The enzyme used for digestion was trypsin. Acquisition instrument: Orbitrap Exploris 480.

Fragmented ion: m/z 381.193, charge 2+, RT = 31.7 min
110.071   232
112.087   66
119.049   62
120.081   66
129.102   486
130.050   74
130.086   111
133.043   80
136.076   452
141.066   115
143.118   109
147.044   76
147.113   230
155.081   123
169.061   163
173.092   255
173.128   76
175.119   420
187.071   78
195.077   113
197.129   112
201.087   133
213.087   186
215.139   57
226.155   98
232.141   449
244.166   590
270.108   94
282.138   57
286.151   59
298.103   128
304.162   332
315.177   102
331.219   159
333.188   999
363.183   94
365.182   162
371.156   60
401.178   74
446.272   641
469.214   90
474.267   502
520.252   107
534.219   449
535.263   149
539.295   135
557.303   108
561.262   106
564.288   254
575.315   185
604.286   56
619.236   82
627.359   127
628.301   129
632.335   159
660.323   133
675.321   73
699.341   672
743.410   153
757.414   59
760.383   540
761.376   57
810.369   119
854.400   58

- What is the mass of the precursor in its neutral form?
  That works out to 760.371 Da: (m/z − 1.00728) × 2.

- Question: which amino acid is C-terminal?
  Arginine, i.e. R.

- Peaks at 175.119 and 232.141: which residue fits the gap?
  The gap amounts to 57.022; the matching residue is glycine (G) at residue mass 57.021.

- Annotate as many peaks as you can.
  {"y_1 +R": 175.12, "y_2 +G": 232.14, "y_3 +T": 333.19, "y_4 +L": 446.27, "y_5 +E": 575.32, "y_6 +G": 632.34, "b_2 +EG": 187.07, "y_3-H2O": 315.18, "y_5-H2O": 557.30, "b_2-H2O": 169.06, "b_3-H2O": 298.10, "parent": 761.38, "R-NH3 immonium": 112.09}

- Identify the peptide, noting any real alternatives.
  EGELTGR
Match confidence: confident